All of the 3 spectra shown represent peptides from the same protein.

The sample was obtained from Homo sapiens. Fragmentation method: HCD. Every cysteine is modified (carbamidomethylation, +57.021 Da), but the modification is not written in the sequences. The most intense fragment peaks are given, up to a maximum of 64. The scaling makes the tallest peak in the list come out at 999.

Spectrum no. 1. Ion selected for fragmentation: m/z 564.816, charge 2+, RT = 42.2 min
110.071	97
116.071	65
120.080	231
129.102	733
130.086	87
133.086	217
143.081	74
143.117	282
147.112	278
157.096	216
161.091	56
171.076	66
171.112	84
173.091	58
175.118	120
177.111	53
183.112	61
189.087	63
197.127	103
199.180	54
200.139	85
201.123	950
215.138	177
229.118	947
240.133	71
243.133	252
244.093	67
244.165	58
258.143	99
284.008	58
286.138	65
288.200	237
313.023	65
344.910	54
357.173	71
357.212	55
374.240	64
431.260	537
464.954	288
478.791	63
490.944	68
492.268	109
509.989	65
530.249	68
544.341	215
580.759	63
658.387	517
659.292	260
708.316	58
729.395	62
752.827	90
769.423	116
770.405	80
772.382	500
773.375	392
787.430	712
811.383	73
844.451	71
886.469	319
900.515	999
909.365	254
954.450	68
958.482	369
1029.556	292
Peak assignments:
  900.52 y8
  201.12 a2
  229.12 b2
  129.10 y1-H2O
  787.43 y7
  431.26 y4
  658.39 y6
  1029.56 y9
  143.12 int LG-CO
  147.11 y1
  243.13 int EI
  544.34 y5
  215.14 int EI-CO
  769.42 y7-H2O
  130.09 y1-NH3
  171.11 int LG
  770.41 y7-NH3
  244.09 int EN
  374.24 y3
  357.21 y3-NH3
Peptide: VEIENLGNLK, confident, 99%

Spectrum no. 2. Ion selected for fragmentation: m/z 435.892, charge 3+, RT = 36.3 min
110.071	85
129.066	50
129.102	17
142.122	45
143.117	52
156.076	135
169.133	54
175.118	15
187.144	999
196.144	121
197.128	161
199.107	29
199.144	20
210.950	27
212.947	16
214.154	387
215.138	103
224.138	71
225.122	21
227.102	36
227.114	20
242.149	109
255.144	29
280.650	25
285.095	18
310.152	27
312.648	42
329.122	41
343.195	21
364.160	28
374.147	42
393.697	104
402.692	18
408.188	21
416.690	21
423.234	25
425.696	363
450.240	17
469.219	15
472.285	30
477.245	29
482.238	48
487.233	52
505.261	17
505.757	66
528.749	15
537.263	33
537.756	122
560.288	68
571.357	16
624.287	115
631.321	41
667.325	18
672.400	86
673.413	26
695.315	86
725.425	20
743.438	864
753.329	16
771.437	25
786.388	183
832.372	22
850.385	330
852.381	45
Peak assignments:
  187.14 a2
  214.15 int IQ-CO
  425.70 y7++
  850.39 y7
  786.39 y7-CH4SO
  197.13 b2-H2O
  156.08 y1
  537.76 y9-NH3++
  624.29 y5
  242.15 int IQ
  393.70 y7-CH4SO++
  215.14 b2
  695.32 int PEHLM[Oxidation]A
  110.07 imm H
  560.29 y5-CH4SO
  487.23 y4
  482.24 y8++
  374.15 y3
  312.65 y5++
  227.10 int PE
  537.26 y9-H2O++
  199.11 int PE-CO
  477.25 int IPEH
  364.16 int PEH
  310.15 y3-CH4SO
  280.65 y5-CH4SO++
  423.23 y4-CH4SO
  832.37 y7-H2O
  416.69 y7-H2O++
  343.20 b3
  227.11 y2
  450.24 y8-CH4SO++
  753.33 y6
  469.22 y4-H2O
Peptide: TIQIPEHLM[Oxidation]AH, confident, 99%

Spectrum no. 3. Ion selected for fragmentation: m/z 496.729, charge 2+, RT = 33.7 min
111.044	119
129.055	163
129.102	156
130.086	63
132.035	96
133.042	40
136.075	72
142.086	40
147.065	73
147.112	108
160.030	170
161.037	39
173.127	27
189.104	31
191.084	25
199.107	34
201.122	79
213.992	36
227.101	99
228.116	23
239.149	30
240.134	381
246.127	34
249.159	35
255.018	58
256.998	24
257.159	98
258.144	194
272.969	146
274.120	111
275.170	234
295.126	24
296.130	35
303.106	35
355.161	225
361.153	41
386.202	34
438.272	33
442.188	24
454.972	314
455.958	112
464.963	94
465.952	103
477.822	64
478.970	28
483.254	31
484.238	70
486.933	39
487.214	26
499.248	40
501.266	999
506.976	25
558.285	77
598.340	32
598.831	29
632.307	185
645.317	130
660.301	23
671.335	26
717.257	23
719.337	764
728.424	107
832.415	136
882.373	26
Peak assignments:
  501.27 y4
  719.34 y6
  275.17 y2
  355.16 int PEQ
  258.14 y2-NH3
  632.31 y5
  129.10 y1-H2O
  832.42 y7
  274.12 b2
  147.11 y1
  227.10 int PE
  257.16 y2-H2O
  201.12 int IS
  484.24 y4-NH3
  130.09 y1-NH3
  361.15 b3
  133.04 a1
  386.20 y3-H2O
  246.13 a2
  199.11 int PE-CO
  483.25 y4-H2O
  173.13 int IS-CO
Peptide: CISMPEQK, confident, 99%

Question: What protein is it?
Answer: Nuclear receptor coactivator 4 (NCOA4, Q13772).

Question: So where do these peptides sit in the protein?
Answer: TIQIPEHLMAH (159-169), CISMPEQK (184-191), VEIENLGNLK (358-367).

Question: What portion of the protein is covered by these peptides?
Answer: Residues covered: 29; residues in the protein: 614; coverage: 5%.